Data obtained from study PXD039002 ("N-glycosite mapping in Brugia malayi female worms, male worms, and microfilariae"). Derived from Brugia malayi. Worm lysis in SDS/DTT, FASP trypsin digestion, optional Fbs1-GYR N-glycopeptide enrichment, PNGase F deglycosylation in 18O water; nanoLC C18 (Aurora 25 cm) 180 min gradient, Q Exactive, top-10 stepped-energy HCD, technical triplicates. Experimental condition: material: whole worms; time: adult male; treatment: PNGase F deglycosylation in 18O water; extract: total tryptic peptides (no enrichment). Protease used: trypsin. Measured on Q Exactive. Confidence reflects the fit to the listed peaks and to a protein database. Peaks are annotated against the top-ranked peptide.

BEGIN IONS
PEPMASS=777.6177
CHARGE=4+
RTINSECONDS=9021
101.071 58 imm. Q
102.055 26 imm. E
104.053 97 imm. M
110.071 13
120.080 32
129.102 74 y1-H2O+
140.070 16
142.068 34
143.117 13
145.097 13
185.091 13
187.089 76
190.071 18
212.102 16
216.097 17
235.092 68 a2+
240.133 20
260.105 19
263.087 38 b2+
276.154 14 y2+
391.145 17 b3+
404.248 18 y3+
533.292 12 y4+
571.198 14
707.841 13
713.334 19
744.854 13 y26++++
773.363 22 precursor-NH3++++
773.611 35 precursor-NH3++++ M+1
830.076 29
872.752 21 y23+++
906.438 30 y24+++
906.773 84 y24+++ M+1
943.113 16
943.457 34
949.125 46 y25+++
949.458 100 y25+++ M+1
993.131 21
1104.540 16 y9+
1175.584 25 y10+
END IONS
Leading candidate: MMQTENDLDKAQEDLAVANTNLEEKEK (confidence 0.90)
Formula: C127H211N35O51S2
Residues whose order the peaks leave open: E5-V17, N19-E23, E26-K27